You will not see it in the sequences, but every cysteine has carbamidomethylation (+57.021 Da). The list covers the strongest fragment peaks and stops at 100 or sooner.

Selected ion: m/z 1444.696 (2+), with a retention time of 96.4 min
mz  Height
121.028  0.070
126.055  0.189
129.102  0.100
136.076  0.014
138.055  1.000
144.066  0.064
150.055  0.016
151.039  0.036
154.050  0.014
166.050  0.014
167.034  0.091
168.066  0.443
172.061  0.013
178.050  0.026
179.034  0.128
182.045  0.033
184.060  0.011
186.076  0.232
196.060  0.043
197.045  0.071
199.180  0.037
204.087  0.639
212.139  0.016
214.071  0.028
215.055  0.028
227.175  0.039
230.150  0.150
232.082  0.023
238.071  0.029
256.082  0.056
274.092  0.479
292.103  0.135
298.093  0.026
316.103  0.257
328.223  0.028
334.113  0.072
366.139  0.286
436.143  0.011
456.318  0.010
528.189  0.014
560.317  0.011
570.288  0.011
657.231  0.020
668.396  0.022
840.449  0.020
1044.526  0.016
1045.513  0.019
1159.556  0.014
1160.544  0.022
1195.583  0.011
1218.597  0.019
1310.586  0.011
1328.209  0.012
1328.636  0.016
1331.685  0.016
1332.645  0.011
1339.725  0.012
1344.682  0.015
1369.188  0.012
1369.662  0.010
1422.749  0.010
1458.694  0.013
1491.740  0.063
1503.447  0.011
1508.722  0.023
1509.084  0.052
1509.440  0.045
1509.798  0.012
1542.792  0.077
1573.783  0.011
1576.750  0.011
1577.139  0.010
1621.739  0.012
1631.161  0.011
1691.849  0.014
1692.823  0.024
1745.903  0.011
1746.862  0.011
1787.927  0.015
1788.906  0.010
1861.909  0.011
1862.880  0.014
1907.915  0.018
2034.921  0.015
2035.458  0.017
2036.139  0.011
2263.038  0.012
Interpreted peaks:
y4	560.317
y9	1044.526
y10	1159.556
y17	1861.909
y1-H2O	129.102
b6-H2O	570.288
Y immonium	136.076
First choice: ATQSSLYEFGIAYNAIDGNQANNWIK
Estimated probability: 60%
Neutral mass: 2887.377 Da

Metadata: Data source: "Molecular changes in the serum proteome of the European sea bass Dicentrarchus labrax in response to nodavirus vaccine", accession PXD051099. Organism of origin: Dicentrarchus labrax. Sample conditions: material: blood serum. Proteolytic enzyme: trypsin. Instrument = Orbitrap Exploris 480.